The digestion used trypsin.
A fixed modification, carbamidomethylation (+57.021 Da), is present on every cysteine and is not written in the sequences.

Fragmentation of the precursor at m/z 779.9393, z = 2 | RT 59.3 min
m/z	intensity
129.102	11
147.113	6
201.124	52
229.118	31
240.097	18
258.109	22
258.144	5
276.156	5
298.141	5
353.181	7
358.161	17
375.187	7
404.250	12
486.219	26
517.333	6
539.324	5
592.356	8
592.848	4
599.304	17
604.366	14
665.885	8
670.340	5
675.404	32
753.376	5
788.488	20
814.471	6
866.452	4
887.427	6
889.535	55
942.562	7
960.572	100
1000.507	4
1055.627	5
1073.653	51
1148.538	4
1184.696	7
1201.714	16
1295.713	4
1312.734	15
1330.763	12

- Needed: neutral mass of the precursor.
  It is 1557.864 Da, since (m/z − 1.00728) × 2 gives that value.

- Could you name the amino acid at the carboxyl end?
  It is lysine (K).

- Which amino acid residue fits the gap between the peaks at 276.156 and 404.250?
  The distance between the peaks is 128.094, which fits the residue mass of lysine (K), 128.095.

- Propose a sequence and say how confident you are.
  1) DIEQLATIASLKEK | firm, 99%

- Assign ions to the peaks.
  y(1)-H2O (129.102), y(1) (147.113), a(2) (201.124), b(2) (229.118), internal EQ-H2O (240.097), internal EQ (258.109), y(2)-H2O (258.144), y(2) (276.156), b(3) (358.161), y(3) (404.250), b(4) (486.219), y(4) (517.333), y(11)-H2O^2+ (592.356), y(11)-NH3^2+ (592.848), b(5) (599.304), y(5) (604.366), y(12)^2+ (665.885), b(6) (670.340), y(6) (675.404), b(7)-H2O (753.376), y(7) (788.488), y(8) (889.535), y(9)-H2O (942.562), y(9) (960.572), y(10) (1073.653), y(11)-NH3 (1184.696), y(11) (1201.714), y(12) (1330.763)